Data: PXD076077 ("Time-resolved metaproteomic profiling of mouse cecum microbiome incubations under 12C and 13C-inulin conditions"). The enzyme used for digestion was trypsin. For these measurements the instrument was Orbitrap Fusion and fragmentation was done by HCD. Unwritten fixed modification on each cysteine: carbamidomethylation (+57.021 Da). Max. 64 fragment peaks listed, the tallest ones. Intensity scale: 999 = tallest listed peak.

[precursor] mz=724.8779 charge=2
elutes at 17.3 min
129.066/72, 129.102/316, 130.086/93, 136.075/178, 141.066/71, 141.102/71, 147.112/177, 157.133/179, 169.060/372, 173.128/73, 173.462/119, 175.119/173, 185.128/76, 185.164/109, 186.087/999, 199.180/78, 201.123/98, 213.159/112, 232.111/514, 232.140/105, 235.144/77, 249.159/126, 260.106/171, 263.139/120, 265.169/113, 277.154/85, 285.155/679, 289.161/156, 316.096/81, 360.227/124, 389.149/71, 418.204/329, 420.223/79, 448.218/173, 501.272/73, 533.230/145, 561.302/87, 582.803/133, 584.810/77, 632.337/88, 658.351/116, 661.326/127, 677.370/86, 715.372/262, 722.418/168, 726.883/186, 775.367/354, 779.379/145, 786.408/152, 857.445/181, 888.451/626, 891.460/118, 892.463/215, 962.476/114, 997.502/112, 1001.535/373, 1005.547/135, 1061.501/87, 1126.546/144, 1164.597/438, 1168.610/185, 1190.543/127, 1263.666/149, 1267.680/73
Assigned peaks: 175.119 (y1), 232.140 (y2), 289.161 (y3), 418.204 (y4), 533.230 (y5), 661.326 (y6), 775.367 (y7), 888.451 (y8), 1001.535 (y9), 501.272 (y9++), 1164.597 (y10), 582.803 (y10++), 1263.666 (y11), 632.337 (y11++), 186.087 (b2), 285.155 (b3), 448.218 (b4), 561.302 (b5), 169.060 (b2-NH3), 420.223 (a4), 235.144 (internal VY-CO), 249.159 (internal YI-CO), 263.139 (internal VY), 277.154 (internal YI), 136.075 (imm. Y)
Putative peptide: GQVYILNKDEGGR
Confidence: almost certain
Modifications: none
Monoisotopic mass: 1447.7419 Da
Observed mass: 1447.741 Da
Further peaks fit a co-eluting peptide: CVEGM[+15.9949]AAGPSLEGR (2+), giving 260.106 (b2), 389.149 (b3), 658.351 (y6), 715.372 (y7), 786.408 (y8), 857.445 (y9), 1061.501 (y11), 1190.543 (y12)